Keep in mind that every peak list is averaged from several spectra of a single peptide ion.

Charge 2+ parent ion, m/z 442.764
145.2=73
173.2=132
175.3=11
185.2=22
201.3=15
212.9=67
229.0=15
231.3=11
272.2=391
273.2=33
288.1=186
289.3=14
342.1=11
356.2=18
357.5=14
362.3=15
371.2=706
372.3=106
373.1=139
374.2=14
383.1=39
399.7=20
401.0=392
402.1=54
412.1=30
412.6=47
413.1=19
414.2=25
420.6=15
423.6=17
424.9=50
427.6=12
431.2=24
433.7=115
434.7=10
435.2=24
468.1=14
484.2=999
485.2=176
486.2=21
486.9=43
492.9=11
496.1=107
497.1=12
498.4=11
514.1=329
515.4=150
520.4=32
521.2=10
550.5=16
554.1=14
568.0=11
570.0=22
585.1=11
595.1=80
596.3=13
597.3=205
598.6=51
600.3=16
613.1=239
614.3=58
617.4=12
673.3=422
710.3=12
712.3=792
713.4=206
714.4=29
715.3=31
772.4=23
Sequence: TADILVPR
Match probability: 0.99
Runners-up: -
PTMs: none
Molecular formula: C39H69N11O12
Theoretical neutral mass: 883.5127 Da
Share of listed intensity explained: 77%
Bonds covered: 5 of 7
Source protein: DNA-directed RNA polymerase subunit beta' (rpoC, P0A8T7)
Protein positions: 853-860
Identified fragments: y2 +PR 272.2, y3 +V 371.2, y4 +L 484.2, y5 +I 597.3, y6 +D 712.3, b2 +TA 173.2, b3 +D 288.1, b4 +I 401.0, b5 +L 514.1, b6 +V 613.1, b4-18 383.1, b5-18 496.1, b6-18 595.1, a4 373.1, p-18^2 433.7, y3+i 372.3, b4+i 402.1, y4+i 485.2, b5-18+i 497.1, y6+i 713.4

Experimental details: The analysed material came from Escherichia coli. Which fragmentation method? CID. Expect fragment mass errors of up to 0.5 m/z.